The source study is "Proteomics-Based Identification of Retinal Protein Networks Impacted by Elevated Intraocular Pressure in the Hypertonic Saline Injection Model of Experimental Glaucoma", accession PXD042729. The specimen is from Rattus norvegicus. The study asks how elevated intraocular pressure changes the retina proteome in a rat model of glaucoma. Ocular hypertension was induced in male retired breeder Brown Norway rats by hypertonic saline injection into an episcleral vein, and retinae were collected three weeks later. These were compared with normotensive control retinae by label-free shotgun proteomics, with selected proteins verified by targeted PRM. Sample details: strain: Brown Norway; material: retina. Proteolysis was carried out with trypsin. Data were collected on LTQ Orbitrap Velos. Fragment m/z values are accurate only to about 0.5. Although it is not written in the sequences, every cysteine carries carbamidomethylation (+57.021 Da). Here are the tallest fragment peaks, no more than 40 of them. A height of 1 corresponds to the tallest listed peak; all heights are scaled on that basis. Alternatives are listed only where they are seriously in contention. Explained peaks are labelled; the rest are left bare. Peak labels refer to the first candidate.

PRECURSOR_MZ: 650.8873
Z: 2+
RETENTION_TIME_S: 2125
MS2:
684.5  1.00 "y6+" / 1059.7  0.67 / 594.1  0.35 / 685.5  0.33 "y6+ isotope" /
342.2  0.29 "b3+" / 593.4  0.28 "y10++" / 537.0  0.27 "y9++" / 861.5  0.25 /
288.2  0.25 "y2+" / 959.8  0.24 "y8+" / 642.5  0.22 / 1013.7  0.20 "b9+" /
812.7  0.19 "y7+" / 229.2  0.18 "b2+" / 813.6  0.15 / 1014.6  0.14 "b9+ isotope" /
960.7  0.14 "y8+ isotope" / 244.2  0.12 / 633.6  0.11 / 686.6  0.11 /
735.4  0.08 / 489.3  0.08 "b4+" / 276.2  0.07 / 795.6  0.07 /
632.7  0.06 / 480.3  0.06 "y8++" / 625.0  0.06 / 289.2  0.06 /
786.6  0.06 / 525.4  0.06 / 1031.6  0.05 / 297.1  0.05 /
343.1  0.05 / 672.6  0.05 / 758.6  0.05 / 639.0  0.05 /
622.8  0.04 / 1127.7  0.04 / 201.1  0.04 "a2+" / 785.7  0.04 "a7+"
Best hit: DLLFKPVAELR
Est. probability: 99%
Molecular formula: C61H101N15O16
Monoisotopic mass: 1299.7551 Da
Share of listed intensity explained: 56%
Protein match: ATP-dependent 6-phosphofructokinase, platelet type (Pfkp, P47860)
Position in protein: 726-736
Measured neutral mass: 1299.760 Da
Residues whose order the peaks leave open: P6-E9, L10-R11